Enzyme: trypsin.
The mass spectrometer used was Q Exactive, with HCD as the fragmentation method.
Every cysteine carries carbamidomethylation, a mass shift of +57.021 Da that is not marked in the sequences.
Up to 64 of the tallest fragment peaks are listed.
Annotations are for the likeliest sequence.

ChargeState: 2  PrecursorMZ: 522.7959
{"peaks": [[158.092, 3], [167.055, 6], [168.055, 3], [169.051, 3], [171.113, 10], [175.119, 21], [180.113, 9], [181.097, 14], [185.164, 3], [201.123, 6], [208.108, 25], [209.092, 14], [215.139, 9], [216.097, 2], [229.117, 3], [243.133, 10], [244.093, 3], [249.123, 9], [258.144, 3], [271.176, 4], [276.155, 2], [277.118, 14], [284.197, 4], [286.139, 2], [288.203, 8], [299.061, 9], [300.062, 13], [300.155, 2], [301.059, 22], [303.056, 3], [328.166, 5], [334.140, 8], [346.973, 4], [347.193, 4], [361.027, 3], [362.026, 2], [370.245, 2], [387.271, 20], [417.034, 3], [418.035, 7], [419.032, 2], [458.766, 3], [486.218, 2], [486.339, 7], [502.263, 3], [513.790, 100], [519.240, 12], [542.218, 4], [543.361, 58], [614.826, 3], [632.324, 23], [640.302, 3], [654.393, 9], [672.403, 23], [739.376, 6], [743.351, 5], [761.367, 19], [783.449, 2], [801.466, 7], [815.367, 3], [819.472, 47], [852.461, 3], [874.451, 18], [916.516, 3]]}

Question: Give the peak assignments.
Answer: 175.119 y1 +R, 288.203 y2 +I, 387.271 y3 +V, 486.339 y4 +V, 543.361 y5 +G, 672.403 y6 +E, 819.472 y7 +F, 916.516 y8 +P, 458.766 y8++, 158.092 y1-NH3, 271.176 y2-NH3, 370.245 y3-NH3, 654.393 y6-H2O, 801.466 y7-H2O, 208.108 b2-H2O, 209.092 b2-NH3, 739.376 b7-H2O, 852.461 b8-H2O, 513.790 parent-H2O++, 249.123 FE-CO internal, 277.118 FE internal, 286.139 EGV internal, 334.140 FEG internal

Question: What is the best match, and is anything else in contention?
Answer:
#1 QPFEGVVIR (secure, 99%)